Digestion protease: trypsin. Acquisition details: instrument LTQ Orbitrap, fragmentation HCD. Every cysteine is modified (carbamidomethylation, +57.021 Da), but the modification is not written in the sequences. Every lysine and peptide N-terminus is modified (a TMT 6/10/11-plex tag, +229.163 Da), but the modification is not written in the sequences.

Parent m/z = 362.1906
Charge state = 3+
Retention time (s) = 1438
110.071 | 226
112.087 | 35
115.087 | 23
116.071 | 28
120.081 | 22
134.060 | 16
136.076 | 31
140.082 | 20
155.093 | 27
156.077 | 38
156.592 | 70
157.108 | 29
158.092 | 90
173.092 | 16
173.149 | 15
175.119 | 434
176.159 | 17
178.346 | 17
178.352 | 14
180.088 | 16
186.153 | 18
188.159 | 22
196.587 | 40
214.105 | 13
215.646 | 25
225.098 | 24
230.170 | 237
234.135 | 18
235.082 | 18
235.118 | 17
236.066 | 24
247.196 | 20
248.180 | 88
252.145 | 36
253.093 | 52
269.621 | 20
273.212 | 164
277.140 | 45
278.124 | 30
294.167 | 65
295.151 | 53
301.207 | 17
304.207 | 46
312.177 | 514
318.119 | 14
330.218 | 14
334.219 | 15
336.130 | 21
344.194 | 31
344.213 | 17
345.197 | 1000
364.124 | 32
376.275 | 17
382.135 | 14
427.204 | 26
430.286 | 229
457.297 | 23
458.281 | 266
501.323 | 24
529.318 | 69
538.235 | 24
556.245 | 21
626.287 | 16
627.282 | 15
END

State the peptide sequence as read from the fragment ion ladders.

The precursor sits at m/z 362.1906 with charge 3+, so the neutral mass is 1083.550 Da.

Series: y; read from: C-terminus; start: water plus a proton (19.018):
y1 175.119: +156.101 = R
y2 312.177: +137.058 = H
y3 427.204: +115.027 = D
y4 556.245: +129.041 = E
y5 627.282: +71.037 = A
Going from the last y ion to the whole peptide (MH+): 457.28 = perhaps D + L/I, or E + V, or M + P, after taking off the terminal +229.16 (order unknown)

b series, read from the N-terminus, beginning at a proton (1.007):
b1 345.197: +344.190 = D with the terminal +229.16
b2 458.281: +113.084 = L/I
b3 529.318: +71.037 = A

The peptide matched here is DIAEDHR; its mass is calculated as 1083.551 Da. Telling L from I takes more than these masses.

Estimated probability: 0.99
Interpreted peaks:
175.12: y1
312.18: y2
156.59: y2^2
427.20: y3
214.11: y3^2
556.25: y4
627.28: y5
345.20: b1
458.28: b2
529.32: b3
157.11: y1-H2O
158.09: y1-NH3
294.17: y2-H2O
295.15: y2-NH3
538.24: y4-H2O
269.62: y4-H2O^2
430.29: a2
501.32: a3
225.10: int DH-CO
253.09: int DH
364.12: int EDH-H2O
382.14: int EDH
110.07: imm H
112.09: imm R-NH3
230.17: intact tag